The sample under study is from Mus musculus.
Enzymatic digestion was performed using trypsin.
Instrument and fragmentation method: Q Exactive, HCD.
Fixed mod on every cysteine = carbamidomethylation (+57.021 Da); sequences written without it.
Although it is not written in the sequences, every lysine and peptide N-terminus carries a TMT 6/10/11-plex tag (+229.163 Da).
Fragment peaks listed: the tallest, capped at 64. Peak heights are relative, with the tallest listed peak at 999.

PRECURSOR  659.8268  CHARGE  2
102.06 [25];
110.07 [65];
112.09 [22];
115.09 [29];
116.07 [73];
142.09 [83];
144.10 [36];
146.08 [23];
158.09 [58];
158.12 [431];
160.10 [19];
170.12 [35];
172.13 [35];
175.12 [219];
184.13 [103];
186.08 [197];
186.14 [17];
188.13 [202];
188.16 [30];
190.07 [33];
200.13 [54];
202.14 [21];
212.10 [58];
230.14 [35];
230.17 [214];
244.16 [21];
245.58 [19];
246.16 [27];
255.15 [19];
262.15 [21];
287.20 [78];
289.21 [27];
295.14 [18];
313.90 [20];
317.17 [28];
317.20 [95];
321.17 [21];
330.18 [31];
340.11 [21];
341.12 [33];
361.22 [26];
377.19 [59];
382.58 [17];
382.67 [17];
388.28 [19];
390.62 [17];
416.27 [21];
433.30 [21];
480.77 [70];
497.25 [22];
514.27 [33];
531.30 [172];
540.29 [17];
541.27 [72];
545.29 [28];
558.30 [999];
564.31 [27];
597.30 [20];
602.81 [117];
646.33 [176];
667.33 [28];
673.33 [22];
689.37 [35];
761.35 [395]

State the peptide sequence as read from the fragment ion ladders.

With m/z 659.8268 and charge 2+, the precursor has a neutral mass of 1317.639 Da.

Start at 19.018 (water plus a proton) and follow the y series from the C-terminus:
y1 175.12: +156.10 = R
y2 246.16: +71.04 = A
y? 558.30: +312.14 = a stretch that the mass alone does not identify
y? 673.33: +115.03 = D
Gap between the last y ion and the whole peptide (MH+): 645.32 = a stretch that the mass alone does not identify

b series | from N-terminus | start H+ (1.007):
b1 317.20: +316.19 = S with the terminal +229.16
b2 416.27: +99.07 = V
b3 531.30: +115.03 = D
b4 646.33: +115.03 = D
b5 761.35: +115.02 = D

Partial sequence: SVDDD[312.14 Da]AR.

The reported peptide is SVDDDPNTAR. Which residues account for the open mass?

The gap of 312.14 is PNT, calculated 312.143.
Its calculated mass is 1317.636 Da, and the precursor gives 1317.639.

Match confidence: confident
Matched peaks: 112.09: imm(R-NH3), 158.09: y1-NH3, 175.12: y1, 212.10: internal-PN, 230.17: intact tag, 246.16: y2, 289.21: a1, 317.20: b1, 330.18: y3-NH3, 388.28: a2, 416.27: b2, 531.30: b3, 540.29: y5-H2O, 541.27: y5-NH3, 558.30: y5, 646.33: b4, 673.33: y6, 761.35: b5